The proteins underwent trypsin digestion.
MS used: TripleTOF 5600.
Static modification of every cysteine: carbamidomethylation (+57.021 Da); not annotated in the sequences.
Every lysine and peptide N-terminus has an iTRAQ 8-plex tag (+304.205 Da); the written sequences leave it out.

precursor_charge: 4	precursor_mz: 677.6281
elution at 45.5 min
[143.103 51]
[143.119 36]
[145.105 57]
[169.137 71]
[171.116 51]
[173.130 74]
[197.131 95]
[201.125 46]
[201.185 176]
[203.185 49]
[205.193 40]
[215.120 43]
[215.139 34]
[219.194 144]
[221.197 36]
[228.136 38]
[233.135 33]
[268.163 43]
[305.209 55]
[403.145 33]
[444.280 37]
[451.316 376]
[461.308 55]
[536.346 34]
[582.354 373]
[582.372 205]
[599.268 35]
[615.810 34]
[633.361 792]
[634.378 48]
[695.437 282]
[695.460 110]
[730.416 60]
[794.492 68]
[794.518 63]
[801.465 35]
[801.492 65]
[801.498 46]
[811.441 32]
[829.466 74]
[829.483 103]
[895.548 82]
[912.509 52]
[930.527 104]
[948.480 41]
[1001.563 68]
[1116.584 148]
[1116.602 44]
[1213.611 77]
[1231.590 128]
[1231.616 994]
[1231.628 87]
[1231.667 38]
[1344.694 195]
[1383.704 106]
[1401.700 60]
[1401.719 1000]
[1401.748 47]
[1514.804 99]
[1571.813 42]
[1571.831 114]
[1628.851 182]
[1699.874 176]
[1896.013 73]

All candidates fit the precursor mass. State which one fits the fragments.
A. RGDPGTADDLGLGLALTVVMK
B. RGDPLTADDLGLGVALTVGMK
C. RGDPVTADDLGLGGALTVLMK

Result: C, RGDPVTADDLGLGGALTVLMK. Matched b and y ions by option: 5 for A, 5 for B and 19 for C.

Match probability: 0.99
Peaks accounted for: 451.316 [y1] | 582.354 [y2] | 695.437 [y3] | 794.518 [y4] | 895.548 [y5] | 461.308 [b1] | 633.361 [b3] | 730.416 [b4] | 829.483 [b5] | 930.527 [b6] | 1001.563 [b7] | 1116.602 [b8] | 1231.628 [b9] | 1344.694 [b10] | 1401.719 [b11] | 1514.804 [b12] | 1571.831 [b13] | 1628.851 [b14] | 1699.874 [b15] | 912.509 [b6-H2O] | 1213.611 [b9-H2O] | 1383.704 [b11-H2O] | 1896.013 [b17-H2O] | 201.125 [int(VT)] | 215.139 [int(LT)] | 403.145 [int(TADD)] | 599.268 [int(PVTADD)] | 305.209 [tag ion]